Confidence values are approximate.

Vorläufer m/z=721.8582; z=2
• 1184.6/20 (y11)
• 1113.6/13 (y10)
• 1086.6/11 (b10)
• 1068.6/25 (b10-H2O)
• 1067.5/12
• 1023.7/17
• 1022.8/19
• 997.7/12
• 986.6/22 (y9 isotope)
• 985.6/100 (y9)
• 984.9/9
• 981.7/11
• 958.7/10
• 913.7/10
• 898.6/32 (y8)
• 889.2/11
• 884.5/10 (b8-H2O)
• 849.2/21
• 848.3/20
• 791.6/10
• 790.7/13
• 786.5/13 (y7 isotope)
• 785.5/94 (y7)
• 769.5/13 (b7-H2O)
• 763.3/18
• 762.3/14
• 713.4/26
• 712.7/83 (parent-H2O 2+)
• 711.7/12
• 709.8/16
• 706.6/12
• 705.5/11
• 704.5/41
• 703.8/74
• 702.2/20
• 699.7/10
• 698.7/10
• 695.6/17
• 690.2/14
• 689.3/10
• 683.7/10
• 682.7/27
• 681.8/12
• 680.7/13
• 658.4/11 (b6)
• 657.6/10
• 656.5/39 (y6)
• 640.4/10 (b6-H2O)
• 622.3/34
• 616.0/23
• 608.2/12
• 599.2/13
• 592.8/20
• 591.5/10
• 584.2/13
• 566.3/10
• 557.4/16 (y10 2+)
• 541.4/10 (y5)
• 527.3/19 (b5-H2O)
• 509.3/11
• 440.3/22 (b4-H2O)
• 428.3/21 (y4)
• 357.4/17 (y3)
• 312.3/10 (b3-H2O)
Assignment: EEAQSLEDLAGFK[+6.0201] (prob. 0.99)
Calculated monoisotopic mass: 1441.7032 Da | Mass error: -0.9 ppm | Share of listed intensity explained: 47% | Cleavages seen: 9 of 12 | Measured neutral mass: 1441.702 Da | Order not shown by the fragments: G11-K13

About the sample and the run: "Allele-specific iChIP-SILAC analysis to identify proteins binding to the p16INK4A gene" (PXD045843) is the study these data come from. Sample organism: Homo sapiens. Conditions of this sample: strain: HCT116; material: cells; treatment: anti-FLAG immunoprecipitation (iChIP of p16INK4A locus). The peptides come from proteins digested with trypsin. Measured on LTQ Orbitrap Velos (CID). MS2 resolution: low (0.5 m/z tolerance).